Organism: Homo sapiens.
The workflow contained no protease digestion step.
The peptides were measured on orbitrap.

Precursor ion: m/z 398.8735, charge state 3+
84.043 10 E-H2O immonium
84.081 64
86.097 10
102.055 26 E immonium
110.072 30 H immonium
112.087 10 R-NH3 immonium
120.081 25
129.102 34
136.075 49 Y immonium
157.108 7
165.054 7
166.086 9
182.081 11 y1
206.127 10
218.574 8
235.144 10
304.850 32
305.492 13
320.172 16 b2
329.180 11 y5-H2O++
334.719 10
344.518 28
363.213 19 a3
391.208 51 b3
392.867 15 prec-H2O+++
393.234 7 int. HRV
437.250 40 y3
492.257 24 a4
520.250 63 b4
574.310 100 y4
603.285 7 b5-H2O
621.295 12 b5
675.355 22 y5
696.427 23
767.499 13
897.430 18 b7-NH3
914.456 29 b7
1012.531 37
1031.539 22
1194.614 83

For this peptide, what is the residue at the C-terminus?
Tyrosine, Y.

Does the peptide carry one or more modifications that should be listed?
Negative.

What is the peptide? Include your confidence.
RYAETHRVY [very strong, 99%]

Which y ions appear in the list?
y1, y3, y4 and y5.

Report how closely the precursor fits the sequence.
Theoretical m/z = 398.8720, thus error = +3.8 ppm.